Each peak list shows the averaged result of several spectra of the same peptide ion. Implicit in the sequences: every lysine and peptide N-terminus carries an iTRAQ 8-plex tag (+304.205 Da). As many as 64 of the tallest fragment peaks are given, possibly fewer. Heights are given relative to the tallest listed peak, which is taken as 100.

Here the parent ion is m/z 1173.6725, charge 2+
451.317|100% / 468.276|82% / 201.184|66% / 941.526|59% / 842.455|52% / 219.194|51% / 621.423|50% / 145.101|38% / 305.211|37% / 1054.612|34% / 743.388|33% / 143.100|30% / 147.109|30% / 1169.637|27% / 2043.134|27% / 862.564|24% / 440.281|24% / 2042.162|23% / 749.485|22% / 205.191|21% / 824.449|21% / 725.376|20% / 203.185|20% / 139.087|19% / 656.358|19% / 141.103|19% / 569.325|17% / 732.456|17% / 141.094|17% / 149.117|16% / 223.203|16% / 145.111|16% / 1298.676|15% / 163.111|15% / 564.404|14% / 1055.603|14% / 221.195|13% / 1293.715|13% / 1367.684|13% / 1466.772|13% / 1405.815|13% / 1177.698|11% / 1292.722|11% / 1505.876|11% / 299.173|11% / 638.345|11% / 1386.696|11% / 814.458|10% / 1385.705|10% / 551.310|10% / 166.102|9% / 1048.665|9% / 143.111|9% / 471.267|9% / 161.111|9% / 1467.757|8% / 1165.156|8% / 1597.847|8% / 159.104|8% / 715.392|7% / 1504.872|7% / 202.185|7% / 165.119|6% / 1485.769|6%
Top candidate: YTSSVVIDESVIQGIK
Assignment confidence: confident
Elemental formula: C91[13C]14H176N24[15N]2O33; Explained intensity: 64%; Backbone bonds with an ion: 15 of 15; Protein's organism: Escherichia coli
Fragment ions:
451.317|100% <y(1)+> / 468.276|82% <b(1)+> / 201.184|66% <?> / 941.526|59% <b(6)+> / 842.455|52% <b(5)+> / 219.194|51% <?> / 621.423|50% <y(3)+> / 145.101|38% <?> / 305.211|37% <tag ion> / 1054.612|34% <b(7)+> / 743.388|33% <b(4)+> / 143.100|30% <?> / 147.109|30% <?> / 1169.637|27% <b(8)+> / 2043.134|27% <?> / 862.564|24% <y(5)+> / 440.281|24% <a(1)+> / 2042.162|23% <?> / 749.485|22% <y(4)+> / 205.191|21% <?> / 824.449|21% <b(5)-H2O+> / 725.376|20% <b(4)-H2O+> / 203.185|20% <?> / 139.087|19% <?> / 656.358|19% <b(3)+> / 141.103|19% <?> / 569.325|17% <b(2)+> / 732.456|17% <y(4)-NH3+> / 141.094|17% <?> / 149.117|16% <?> / 223.203|16% <?> / 145.111|16% <?> / 1298.676|15% <b(9)+> / 163.111|15% <?> / 564.404|14% <y(2)+> / 1055.603|14% <b(7)+ 13C> / 221.195|13% <?> / 1293.715|13% <y(9)+ 13C> / 1367.684|13% <b(10)-H2O+> / 1466.772|13% <b(11)-H2O+> / 1405.815|13% <y(10)+> / 1177.698|11% <y(8)+> / 1292.722|11% <y(9)+> / 1505.876|11% <y(11)+ 13C> / 299.173|11% <internal-IQG> / 638.345|11% <b(3)-H2O+> / 1386.696|11% <b(10)+ 13C> / 814.458|10% <a(5)+> / 1385.705|10% <b(10)+> / 551.310|10% <b(2)-H2O+> / 166.102|9% <?> / 1048.665|9% <y(7)+> / 143.111|9% <?> / 471.267|9% <?> / 161.111|9% <?> / 1467.757|8% <b(11)-H2O+ 13C> / 1165.156|8% <p-NH3++> / 1597.847|8% <b(12)+> / 159.104|8% <?> / 715.392|7% <a(4)+> / 1504.872|7% <y(11)+> / 202.185|7% <?> / 165.119|6% <?> / 1485.769|6% <?>

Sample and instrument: In terms of species, the sample is from Escherichia coli. Note that fragmentation was by HCD.